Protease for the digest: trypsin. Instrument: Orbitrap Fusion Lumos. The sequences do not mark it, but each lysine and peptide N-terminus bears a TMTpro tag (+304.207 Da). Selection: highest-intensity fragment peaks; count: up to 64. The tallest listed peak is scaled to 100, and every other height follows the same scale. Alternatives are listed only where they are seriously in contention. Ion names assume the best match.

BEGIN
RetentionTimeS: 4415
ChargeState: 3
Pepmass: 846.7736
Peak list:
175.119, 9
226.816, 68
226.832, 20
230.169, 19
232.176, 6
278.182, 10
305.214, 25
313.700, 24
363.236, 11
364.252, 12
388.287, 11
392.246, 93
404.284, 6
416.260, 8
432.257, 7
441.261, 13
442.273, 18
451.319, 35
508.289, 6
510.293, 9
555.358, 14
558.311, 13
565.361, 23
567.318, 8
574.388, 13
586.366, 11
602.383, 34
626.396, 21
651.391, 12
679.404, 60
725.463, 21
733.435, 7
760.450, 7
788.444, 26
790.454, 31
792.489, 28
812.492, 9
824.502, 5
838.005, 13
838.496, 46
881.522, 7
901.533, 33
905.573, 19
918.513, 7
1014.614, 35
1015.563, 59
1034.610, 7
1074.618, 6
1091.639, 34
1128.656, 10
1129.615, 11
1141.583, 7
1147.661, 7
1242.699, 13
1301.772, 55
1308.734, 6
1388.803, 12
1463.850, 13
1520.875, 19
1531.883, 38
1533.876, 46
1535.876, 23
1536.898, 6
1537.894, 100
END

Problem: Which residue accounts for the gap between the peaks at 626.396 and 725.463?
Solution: The difference is 99.067, which corresponds to valine (V), residue mass 99.068.

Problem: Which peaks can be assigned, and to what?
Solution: 1015.563: y9, 790.454: y7, 305.214: tag ion, 313.700: b3 2+, 626.396: b3, 725.463: b4, 442.273: b1, 555.358: b2, 558.311: b8-H2O 2+, 441.261: b6-H2O 2+, 363.236: b4 2+, 1129.615: y10, 586.366: y5, 278.182: b2 2+, 175.119: y1, 812.492: b5, 416.260: y3, 567.318: b8 2+, 918.513: y8, 733.435: y6, 881.522: b6-H2O, 508.289: y9 2+

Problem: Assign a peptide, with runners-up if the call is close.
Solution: HLAVSSFSM[+15.9949]ENPQGFGLLQR, 85%; or HLAVSSYAM[+15.9949]ENPQGFGLLQR, 15%
Another sequence also explains some of the peaks.

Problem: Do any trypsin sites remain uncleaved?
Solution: No missed cleavages.

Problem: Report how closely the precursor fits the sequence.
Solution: The calculated m/z comes out at 846.7747, for an error of -1.2 ppm.

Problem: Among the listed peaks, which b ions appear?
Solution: b1, b2, b3, b4, b5 and b8.